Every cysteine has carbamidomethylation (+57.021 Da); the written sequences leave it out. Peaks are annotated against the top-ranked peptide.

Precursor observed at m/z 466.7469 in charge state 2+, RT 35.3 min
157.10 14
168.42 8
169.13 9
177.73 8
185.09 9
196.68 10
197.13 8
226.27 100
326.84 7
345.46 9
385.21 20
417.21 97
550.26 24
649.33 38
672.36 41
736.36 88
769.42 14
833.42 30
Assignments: 550.26 [y4] | 649.33 [y5 +V] | 736.36 [y6 +S] | 833.42 [y7 +P] | 417.21 [y7^2] | 197.13 [b2 +VP] | 672.36 [y6-64] | 769.42 [y7-64] | 385.21 [y7-64^2] | 169.13 [a2] | 157.10 [internal PS-28] | 185.09 [internal PS]
Peptide: VPSVEM[Oxidation]VR
Certainty: very strong
Alternative assignments: n/a
PTMs: oxidation on M6 | Formula: C39H69N11O13S | Theoretical neutral mass: 931.4797 Da | Precursor mass error: -0.5 ppm | Bonds covered: 4 of 7 | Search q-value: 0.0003 | Protein match: Glutamate-1-semialdehyde 2,1-aminomutase, chloroplastic (GSA, Q39566) | Protein's organism: Chlamydomonas reinhardtii | Stretches of unproven order: E5-R8

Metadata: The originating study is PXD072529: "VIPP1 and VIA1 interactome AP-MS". Organisms in this study: Synechocystis sp. PCC 6803 and Chlamydomonas reinhardtii. The study identifies interaction partners of the chloroplast protein VIA1 and the thylakoid remodelling factor VIPP1, using FLAG and anti-VIPP1 co-immunoprecipitation with mass spectrometry in Chlamydomonas reinhardtii under standard and high light, in wild type and via1 backgrounds, with bead-only or untagged controls. A FLAG IP of a tagged VIA1 ortholog in Synechocystis sp. PCC 6803 tests conservation. Sample conditions: extract: co-immunoprecipitation eluate, in-gel trypsin digest. Digestion: trypsin. Fragmented by HCD.